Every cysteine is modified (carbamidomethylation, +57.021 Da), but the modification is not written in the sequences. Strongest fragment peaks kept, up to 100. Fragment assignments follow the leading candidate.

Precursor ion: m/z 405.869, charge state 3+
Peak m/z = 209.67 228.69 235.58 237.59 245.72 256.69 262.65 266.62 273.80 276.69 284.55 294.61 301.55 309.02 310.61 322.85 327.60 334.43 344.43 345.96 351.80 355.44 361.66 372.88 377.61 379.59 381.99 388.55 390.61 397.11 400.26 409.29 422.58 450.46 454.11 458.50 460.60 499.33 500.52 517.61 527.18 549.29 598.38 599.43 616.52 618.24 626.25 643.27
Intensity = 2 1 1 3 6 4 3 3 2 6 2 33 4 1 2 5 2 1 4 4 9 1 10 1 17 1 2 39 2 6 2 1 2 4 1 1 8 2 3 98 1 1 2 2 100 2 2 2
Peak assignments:
643.27  y5
351.80  y9^3
Candidate sequences:
#1 YHTGNPHVYK (confidence 0.99)
Modifications: none
Monoisotopic mass: 1214.5833 Da
Matched intensity: 3%
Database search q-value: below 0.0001
Protein match: Glucose-6-phosphate 3-dehydrogenase (ntdC, O07564)
Position in protein: 260-269
Taxon: Bacillus subtilis
Observed mass: 1214.585 Da

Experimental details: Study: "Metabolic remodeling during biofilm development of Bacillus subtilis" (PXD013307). The biological material was derived from Bacillus subtilis subsp. subtilis NCIB 3610 = ATCC 6051 = DSM 10. Sample details: strain: NCIB 3610; material: pellicle biofilm cells; time: 28 h. The proteins underwent trypsin digestion. Fragment ions were generated by HCD. Fragment m/z values are accurate only to about 0.5.